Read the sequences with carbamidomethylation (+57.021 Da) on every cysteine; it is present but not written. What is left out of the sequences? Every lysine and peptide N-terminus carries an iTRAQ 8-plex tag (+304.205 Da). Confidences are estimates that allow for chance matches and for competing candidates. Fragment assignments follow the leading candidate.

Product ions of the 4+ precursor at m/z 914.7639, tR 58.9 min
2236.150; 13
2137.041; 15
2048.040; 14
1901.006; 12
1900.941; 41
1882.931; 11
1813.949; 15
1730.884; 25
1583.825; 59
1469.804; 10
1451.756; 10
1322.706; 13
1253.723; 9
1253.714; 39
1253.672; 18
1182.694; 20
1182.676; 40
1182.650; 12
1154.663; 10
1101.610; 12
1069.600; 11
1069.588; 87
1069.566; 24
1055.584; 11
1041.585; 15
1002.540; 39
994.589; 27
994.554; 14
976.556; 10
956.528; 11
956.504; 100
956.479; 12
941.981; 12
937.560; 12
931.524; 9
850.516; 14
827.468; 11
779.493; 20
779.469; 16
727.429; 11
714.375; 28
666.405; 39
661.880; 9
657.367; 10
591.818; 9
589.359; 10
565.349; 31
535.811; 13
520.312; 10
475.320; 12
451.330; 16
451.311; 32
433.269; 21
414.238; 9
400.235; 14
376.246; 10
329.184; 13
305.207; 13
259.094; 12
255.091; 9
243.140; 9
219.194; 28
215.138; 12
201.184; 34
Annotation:
- y1, 451.311
- y3, 666.405
- y4, 779.493
- y5, 850.516
- y6, 937.560
- y7, 994.589
- b1, 433.269
- b2, 520.312
- b3, 657.367
- b3 2+, 329.184
- b4, 714.375
- b5, 827.468
- b5 2+, 414.238
- b6, 956.504
- b7, 1069.600
- b8, 1182.676
- b9, 1253.714
- b11, 1469.804
- b12, 1583.825
- b13, 1730.884
- b18, 2236.150
- y7-H2O, 976.556
- b10-H2O 2+, 661.880
- b11-H2O, 1451.756
- b14-H2O, 1813.949
- b15-H2O, 1900.941
- b16-H2O, 2048.040
- b22-H2O 2+, 1322.706
- internal LT, 215.138
ID: QSHGIELIASENFTSFAVIEALGSALTNK
Assignment confidence: confident
Modifications: only the fixed ones
Error: +14.9 ppm
Explained intensity: 53%
Bonds covered: 19 of 28
Observed mass: 3655.026 Da
Stretches of unproven order: S10-E11, T14-V18, I19-L22, T27-N28

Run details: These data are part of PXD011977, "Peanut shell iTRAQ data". The sample was obtained from Arachis hypogaea. Sample conditions: run type: fraction series; material: shell; extract: high-pH reversed-phase peptide fraction; itraq channels: mixed treatment conditions. Proteins were proteolysed with trypsin. Note that the instrument was TripleTOF 5600.